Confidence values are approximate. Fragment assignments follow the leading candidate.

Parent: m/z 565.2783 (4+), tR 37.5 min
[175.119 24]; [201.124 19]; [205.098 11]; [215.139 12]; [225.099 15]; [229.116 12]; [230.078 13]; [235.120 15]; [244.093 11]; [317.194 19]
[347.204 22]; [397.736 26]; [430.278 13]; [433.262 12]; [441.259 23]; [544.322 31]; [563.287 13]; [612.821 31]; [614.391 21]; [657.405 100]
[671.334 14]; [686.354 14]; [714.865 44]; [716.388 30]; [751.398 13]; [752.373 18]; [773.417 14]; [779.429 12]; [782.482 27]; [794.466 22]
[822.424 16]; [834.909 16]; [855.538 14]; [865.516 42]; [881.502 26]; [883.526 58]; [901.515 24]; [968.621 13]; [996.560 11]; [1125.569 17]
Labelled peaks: 175.119 [y(1)], 230.078 [b(2)], 317.194 [y(3)], 397.736 [y(7) 2+], 430.278 [y(4)], 544.322 [y(5)], 563.287 [y(10) 2+], 657.405 [y(6)], 794.466 [y(7)], 881.502 [y(8)], 1125.569 [y(10)]
Suggested sequence: NDQDQSKGFIEDSHLNIAAR - 90%
PTMs: none | Molecular formula: C94H148N30O35 | Share of listed intensity explained: 34% | Measured neutral mass: 2257.084 Da | Order not fixed by the main ion series: N1-D2, Q3-I10, E11-D12

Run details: For digestion, trypsin was used. The instrument in this experiment was Q Exactive HF; ions were fragmented by HCD.